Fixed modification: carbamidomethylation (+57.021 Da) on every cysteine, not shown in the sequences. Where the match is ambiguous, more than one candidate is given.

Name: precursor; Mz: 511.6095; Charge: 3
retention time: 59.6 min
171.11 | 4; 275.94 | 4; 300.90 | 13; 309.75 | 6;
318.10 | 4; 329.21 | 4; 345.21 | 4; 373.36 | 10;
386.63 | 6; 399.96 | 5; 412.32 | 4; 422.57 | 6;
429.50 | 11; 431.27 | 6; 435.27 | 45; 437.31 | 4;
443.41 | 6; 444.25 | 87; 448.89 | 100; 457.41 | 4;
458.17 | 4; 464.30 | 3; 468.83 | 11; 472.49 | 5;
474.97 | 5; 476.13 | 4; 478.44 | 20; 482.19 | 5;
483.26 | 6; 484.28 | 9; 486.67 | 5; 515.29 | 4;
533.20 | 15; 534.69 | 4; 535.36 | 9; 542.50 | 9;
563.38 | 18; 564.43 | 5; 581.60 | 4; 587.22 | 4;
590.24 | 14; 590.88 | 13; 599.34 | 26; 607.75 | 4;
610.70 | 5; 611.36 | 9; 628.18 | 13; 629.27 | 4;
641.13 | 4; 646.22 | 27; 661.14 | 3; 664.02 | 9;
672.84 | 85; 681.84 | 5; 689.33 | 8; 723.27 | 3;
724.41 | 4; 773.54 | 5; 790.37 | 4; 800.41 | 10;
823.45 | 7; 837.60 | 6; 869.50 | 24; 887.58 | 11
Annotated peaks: 542.50: y5, 689.33: y6 +F, 790.37: y7 +T, 887.58: y8 +P, 444.25: y8 2+, 681.84: y12 2+, 171.11: b2 +GL, 318.10: b3 +M[Oxidation], 533.20: b5 +QS, 646.22: b6 +L, 869.50: y8-H2O, 435.27: y8-H2O 2+, 535.36: y10-H2O 2+, 599.34: y11-H2O 2+, 672.84: y12-H2O 2+, 515.29: b5-H2O, 628.18: b6-H2O
Possible peptides:
1) GLM[Oxidation]QSLPTFIQGPK (secure, 99%)
Molecular formula: C69H113N17O20S
Share of listed intensity explained: 48%
Backbone bonds with an ion: 7 of 13

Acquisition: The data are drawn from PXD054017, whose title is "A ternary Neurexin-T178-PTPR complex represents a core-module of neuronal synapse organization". Species listed for the study: Mus musculus and Rattus norvegicus. Experimental condition: material: brain membrane fraction; treatment: affinity purification with anti-XKR6; method: Orbitrap Elite, CID top10. Proteins were digested with trypsin. Fragments were measured at unit resolution, so match them within 0.5 m/z.